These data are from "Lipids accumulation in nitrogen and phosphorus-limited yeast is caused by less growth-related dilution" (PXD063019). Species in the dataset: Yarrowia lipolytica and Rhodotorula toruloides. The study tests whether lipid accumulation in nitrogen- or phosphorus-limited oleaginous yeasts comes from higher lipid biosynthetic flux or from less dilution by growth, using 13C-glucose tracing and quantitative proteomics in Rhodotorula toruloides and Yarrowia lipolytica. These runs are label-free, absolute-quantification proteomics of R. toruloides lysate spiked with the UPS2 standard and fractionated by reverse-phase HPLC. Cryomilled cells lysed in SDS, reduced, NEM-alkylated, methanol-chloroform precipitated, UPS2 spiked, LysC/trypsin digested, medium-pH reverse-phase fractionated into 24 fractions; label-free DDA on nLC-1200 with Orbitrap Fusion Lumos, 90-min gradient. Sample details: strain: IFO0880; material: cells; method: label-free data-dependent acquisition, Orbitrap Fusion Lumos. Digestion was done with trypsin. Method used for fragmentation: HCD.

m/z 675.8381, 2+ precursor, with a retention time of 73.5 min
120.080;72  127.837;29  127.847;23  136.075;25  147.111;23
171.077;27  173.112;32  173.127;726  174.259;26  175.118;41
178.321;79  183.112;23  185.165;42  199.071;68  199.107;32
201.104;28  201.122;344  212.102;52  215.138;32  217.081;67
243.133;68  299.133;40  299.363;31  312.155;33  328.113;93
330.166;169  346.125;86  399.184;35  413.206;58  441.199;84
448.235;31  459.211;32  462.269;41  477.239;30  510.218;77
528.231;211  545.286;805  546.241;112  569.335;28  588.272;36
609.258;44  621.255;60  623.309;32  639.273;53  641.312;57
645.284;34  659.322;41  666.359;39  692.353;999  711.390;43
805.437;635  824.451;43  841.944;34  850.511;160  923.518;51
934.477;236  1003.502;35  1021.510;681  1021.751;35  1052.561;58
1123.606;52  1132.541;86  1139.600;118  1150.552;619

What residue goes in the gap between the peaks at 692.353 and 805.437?
Here the gap is 113.084, a match for leucine or isoleucine (L/I) with its residue mass of 113.084.

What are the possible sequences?
1. SIESEIFPAMAR (99%)

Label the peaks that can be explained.
692.35,y6+
545.29,y5+
173.13,a2+
1021.51,y9+
805.44,y7+
1150.55,y10+
201.12,b2+
934.48,y8+
528.23,b5-H2O+
330.17,b3+
546.24,b5+
328.11,internal ESE-H2O
346.13,internal ESE
1132.54,y10-H2O+
120.08,imm F
199.07,internal ES-H2O
243.13,internal IE
217.08,internal ES
641.31,b6-H2O+
659.32,b6+
175.12,y1+
1003.50,y9-H2O+
399.18,b4-H2O+
312.16,b3-H2O+
215.14,internal IE-CO
448.24,y4+
183.11,b2-H2O+

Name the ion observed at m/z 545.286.
m/z: 545.286 | Ion: y5+ | Description: the last 5 residues (PAMAR), charge 1+

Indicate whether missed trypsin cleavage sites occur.
Count: 0.

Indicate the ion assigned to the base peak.
m/z: 692.353 | Ion: y6+ | Description: the last 6 residues (FPAMAR), charge 1+